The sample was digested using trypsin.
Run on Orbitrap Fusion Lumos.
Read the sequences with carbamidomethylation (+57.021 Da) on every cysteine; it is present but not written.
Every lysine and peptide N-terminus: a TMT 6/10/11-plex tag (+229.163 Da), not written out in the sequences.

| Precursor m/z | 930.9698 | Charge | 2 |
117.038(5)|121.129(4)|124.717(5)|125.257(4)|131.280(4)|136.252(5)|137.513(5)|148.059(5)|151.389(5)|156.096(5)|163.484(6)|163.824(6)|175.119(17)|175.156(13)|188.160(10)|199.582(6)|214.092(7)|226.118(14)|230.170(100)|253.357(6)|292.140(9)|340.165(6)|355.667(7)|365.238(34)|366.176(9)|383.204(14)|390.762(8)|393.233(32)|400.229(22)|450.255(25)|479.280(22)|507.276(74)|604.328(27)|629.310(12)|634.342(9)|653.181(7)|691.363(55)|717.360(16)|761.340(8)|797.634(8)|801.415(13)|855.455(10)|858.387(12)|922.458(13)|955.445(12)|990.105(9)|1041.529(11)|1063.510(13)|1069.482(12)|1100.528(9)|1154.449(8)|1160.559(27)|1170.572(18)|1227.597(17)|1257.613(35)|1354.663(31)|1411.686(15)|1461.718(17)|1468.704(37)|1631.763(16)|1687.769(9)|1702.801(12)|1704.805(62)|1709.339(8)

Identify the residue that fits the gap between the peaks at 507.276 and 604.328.
A difference of 97.052 is observed; it matches proline (P), residue mass 97.053.

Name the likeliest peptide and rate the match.
YGGPPPGWEGPHPQR (near certain)

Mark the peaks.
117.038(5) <unassigned>|121.129(4) <unassigned>|124.717(5) <unassigned>|125.257(4) <unassigned>|131.280(4) <unassigned>|136.252(5) <unassigned>|137.513(5) <unassigned>|148.059(5) <unassigned>|151.389(5) <unassigned>|156.096(5) <unassigned>|163.484(6) <unassigned>|163.824(6) <unassigned>|175.119(17) <y1>|175.156(13) <unassigned>|188.160(10) <unassigned>|199.582(6) <unassigned>|214.092(7) <unassigned>|226.118(14) <internal-PQ>|230.170(100) <cleaved tag>|253.357(6) <unassigned>|292.140(9) <internal-GPH>|340.165(6) <unassigned>|355.667(7) <unassigned>|365.238(34) <a1>|366.176(9) <unassigned>|383.204(14) <y3-NH3>|390.762(8) <unassigned>|393.233(32) <b1>|400.229(22) <y3>|450.255(25) <b2>|479.280(22) <a3>|507.276(74) <b3>|604.328(27) <b4>|629.310(12) <y11^2+>|634.342(9) <y5>|653.181(7) <unassigned>|691.363(55) <y6>|717.360(16) <unassigned>|761.340(8) <unassigned>|797.634(8) <unassigned>|801.415(13) <unassigned>|855.455(10) <b7>|858.387(12) <unassigned>|922.458(13) <precursor-NH3^2+>|955.445(12) <unassigned>|990.105(9) <unassigned>|1041.529(11) <b8>|1063.510(13) <y9>|1069.482(12) <unassigned>|1100.528(9) <unassigned>|1154.449(8) <unassigned>|1160.559(27) <y10>|1170.572(18) <b9>|1227.597(17) <b10>|1257.613(35) <y11>|1354.663(31) <y12>|1411.686(15) <y13>|1461.718(17) <b12>|1468.704(37) <y14>|1631.763(16) <unassigned>|1687.769(9) <unassigned>|1702.801(12) <unassigned>|1704.805(62) <unassigned>|1709.339(8) <unassigned>

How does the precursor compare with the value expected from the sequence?
Theoretical m/z 930.9708; mass error -1.1 ppm.

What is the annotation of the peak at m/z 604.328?
The ion observed at m/z 604.328 is b4. It represents the first 4 residues (YGGP), charge 1+.

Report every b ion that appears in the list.
b1, b2, b3, b4, b7, b8, b9, b10 and b12.